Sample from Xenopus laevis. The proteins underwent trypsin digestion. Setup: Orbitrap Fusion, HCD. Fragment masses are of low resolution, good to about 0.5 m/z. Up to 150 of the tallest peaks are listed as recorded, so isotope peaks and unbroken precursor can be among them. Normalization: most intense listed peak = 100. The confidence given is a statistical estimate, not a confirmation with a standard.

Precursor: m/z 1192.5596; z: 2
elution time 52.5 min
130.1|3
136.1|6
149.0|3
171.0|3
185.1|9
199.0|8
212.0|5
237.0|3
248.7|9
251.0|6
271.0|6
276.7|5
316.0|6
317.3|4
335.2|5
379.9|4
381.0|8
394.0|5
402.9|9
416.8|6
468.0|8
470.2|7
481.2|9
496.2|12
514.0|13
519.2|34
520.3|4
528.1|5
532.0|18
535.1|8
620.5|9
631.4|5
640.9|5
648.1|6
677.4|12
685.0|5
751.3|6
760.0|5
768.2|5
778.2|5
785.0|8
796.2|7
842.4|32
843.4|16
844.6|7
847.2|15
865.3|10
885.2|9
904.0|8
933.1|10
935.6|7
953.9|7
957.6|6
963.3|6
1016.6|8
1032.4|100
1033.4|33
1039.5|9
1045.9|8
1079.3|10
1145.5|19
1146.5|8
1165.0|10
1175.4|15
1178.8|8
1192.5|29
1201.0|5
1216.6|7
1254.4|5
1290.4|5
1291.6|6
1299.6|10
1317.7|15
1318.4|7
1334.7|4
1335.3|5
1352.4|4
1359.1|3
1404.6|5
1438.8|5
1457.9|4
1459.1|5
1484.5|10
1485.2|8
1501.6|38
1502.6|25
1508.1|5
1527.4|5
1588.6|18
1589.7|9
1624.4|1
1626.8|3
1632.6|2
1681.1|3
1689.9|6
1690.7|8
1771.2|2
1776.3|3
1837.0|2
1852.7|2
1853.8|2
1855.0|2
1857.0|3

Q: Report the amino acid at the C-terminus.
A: That is lysine (K).

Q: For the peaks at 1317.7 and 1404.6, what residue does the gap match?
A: The difference is 86.9, which corresponds to serine (S), residue mass 87.0.

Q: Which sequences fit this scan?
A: ESVTDYTSPSTALPNNSTPSSTK (prob. 99%)

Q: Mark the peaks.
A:
335.2 y(3)
519.2 y(5)
1032.4 y(10)
1145.5 y(11)
1216.6 y(12)
1317.7 y(13)
1404.6 y(14)
1501.6 y(15)
751.3 y(15)++
1588.6 y(16)
316.0 b(3)
532.0 b(5)
796.2 b(7)
1352.4 b(13)
130.1 y(1)-NH3
1299.6 y(13)-H2O
1484.5 y(15)-NH3
199.0 b(2)-H2O
514.0 b(5)-H2O
778.2 b(7)-H2O
865.3 b(8)-H2O
768.2 a(7)
1039.5 a(10)
136.1 imm(Y)
520.3 y(5) isotope
1033.4 y(10) isotope
1146.5 y(11) isotope
1502.6 y(15) isotope
1589.7 y(16) isotope

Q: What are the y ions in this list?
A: y3, y5, y10, y11, y12, y13, y14, y15 and y16.